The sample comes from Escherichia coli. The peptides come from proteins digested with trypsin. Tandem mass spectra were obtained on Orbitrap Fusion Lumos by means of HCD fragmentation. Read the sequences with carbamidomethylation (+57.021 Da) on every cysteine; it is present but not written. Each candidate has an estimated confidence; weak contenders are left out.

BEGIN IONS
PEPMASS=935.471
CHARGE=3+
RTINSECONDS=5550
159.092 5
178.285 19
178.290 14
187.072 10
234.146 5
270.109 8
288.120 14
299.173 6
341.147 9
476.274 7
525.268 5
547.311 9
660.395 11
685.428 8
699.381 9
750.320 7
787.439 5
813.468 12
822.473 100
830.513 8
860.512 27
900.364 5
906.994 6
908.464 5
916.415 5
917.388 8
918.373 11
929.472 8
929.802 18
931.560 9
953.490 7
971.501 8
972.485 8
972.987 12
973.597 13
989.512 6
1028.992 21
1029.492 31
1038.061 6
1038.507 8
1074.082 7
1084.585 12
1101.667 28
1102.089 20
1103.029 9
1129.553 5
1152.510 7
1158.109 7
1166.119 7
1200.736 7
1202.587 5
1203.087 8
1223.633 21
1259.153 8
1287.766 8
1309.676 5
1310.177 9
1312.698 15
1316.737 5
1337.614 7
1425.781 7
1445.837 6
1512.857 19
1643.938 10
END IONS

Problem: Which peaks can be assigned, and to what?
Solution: [(860.51, "y8"), (1223.63, "y22++"), (1102.09, "y20++"), (1512.86, "y14"), (929.80, "prec-NH3+++"), (288.12, "b3"), (973.60, "y9"), (660.40, "y6"), (187.07, "b2"), (341.15, "b4-H2O"), (547.31, "y5"), (1310.18, "y24++ 13C"), (1259.15, "y23++"), (929.47, "prec-H2O+++"), (270.11, "b3-H2O"), (1166.12, "y21++"), (476.27, "y4"), (1038.06, "y18++"), (906.99, "y16++"), (916.42, "b17++"), (1316.74, "y12"), (234.15, "y2"), (1309.68, "y24++"), (1129.55, "b21++")]

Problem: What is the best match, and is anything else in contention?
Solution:
- GETADQGAYVHYPVDDLLSILALESK, firm